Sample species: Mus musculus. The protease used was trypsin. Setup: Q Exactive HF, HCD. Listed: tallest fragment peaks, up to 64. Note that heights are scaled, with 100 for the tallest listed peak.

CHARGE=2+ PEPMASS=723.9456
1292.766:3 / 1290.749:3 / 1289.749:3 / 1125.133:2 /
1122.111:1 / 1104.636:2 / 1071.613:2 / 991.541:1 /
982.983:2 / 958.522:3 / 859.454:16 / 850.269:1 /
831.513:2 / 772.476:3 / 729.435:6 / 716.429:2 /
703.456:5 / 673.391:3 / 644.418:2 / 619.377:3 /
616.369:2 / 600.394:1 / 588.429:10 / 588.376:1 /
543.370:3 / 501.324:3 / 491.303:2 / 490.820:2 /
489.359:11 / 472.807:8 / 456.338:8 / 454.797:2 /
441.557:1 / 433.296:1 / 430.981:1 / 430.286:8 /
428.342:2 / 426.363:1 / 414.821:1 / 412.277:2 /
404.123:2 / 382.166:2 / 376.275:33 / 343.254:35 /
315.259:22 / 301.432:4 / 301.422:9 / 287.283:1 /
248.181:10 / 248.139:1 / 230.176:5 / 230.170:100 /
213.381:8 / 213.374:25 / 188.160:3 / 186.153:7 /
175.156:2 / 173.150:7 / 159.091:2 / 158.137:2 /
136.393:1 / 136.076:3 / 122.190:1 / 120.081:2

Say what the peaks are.
376.275 = y1 +K[TMT6plex], 489.359 = y2 +L, 588.429 = y3 +V, 703.456 = y4 +D, 831.513 = y6 +GA, 991.541 = y7 +C[Carbamidomethyl], 1104.636 = y8 +L, 343.254 = b1 +[TMT6plex]-L, 456.338 = b2 +L, 616.369 = b3 +C[Carbamidomethyl], 673.391 = b4 +G, 859.454 = b6 +AD, 958.522 = b7 +V, 1071.613 = b8 +L, 315.259 = a1, 428.342 = a2, 588.376 = a3, 404.123 = int(C[Carbamidomethyl]GAD), 230.170 = cleaved tag

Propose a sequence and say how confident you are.
[TMT6plex]-LLC[Carbamidomethyl]GADVLK[TMT6plex] (confidence 0.99)

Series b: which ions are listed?
b1, b2, b3, b4, b6, b7 and b8.